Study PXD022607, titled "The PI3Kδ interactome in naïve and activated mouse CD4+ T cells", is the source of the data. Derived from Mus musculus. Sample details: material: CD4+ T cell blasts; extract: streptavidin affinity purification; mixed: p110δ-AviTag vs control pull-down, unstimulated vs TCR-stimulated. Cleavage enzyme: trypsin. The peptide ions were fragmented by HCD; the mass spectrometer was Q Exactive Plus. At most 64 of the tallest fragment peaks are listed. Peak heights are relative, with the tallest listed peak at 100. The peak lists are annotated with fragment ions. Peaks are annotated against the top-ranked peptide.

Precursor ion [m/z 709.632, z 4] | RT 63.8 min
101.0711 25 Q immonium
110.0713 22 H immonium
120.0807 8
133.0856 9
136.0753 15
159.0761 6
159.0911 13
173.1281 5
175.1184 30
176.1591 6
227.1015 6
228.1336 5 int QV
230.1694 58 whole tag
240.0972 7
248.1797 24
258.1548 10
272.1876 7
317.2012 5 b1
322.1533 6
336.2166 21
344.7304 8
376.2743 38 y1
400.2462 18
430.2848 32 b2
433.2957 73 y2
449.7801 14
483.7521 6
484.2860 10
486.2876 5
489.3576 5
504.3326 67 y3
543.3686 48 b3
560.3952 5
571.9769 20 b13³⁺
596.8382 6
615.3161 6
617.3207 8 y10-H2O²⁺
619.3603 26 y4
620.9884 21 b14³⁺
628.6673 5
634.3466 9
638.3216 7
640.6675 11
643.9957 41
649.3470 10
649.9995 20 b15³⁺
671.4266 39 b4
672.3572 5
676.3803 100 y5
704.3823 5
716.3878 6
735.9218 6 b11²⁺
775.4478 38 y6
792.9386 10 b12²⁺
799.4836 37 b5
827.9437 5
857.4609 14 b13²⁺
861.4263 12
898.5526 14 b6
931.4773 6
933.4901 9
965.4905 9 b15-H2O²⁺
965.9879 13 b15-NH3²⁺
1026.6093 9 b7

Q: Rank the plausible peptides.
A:
1. [+229.1629]-SLLQQVQLGHHNEM[+15.9949]SLVGDAGK[+229.1629] (confidence 99%)